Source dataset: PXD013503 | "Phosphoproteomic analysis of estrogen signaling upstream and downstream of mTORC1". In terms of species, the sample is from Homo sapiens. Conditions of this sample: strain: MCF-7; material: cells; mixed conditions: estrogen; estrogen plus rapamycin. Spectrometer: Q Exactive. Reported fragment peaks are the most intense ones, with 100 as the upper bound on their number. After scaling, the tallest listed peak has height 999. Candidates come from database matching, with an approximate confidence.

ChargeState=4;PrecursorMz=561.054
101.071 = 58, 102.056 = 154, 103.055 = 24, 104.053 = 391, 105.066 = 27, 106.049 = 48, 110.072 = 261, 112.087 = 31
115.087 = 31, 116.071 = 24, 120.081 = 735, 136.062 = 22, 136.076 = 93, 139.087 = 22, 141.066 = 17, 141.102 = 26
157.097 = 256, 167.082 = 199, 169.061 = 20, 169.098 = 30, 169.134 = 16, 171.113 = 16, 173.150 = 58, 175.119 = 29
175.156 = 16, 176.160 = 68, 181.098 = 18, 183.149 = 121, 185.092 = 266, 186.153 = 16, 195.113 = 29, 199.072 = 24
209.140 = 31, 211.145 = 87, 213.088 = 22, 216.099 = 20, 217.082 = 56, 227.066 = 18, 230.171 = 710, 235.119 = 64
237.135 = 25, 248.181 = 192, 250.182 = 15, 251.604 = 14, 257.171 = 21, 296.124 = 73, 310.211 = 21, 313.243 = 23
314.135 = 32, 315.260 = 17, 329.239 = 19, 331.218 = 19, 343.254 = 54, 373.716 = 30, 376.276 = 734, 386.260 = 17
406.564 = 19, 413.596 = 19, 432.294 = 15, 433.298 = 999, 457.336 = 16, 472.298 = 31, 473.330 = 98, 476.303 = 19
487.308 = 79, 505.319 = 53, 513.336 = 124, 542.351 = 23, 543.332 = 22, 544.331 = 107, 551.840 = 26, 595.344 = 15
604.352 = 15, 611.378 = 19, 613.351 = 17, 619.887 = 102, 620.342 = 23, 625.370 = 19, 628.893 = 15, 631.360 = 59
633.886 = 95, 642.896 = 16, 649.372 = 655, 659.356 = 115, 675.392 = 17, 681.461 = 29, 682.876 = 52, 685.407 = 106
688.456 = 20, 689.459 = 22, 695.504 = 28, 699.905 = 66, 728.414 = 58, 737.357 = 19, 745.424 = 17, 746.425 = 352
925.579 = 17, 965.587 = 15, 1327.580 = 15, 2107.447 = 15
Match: (+229.16)-LRLS(+79.97)NRPAFMPSEGK(+229.16), probability 75%; else (+229.16)-LRIS(+79.97)NRPAFMPSEGK(+229.16), probability 25%
Leucine and isoleucine cannot be told apart here.
Precursor neutral mass: 2240.187 Da
Interpreted peaks, taking the likeliest candidate: imm. E (102.06), imm. M (104.05), imm. R-NH3 (112.09), imm. F (120.08), PA-CO internal (141.10), PS-CO internal (157.10), PS-H2O internal (167.08), PA internal (169.10), PS internal (185.09), SE-H2O internal (199.07), SE internal (217.08), intact tag (230.17), b2^2+ (250.18), PSE-H2O internal (296.12), PSE internal (314.14), a1 (315.26), b1 (343.25), y5^2+ (373.72), y1 (376.28), b8^3+ (406.56), y2 (433.30), b6-H3PO4^2+ (476.30), y3-H2O (544.33), y4-H2O (631.36), b9-H3PO4^2+ (633.89), y4 (649.37), b4-H3PO4 (681.46), b9^2+ (682.88), y5-H2O (728.41), y5 (746.43)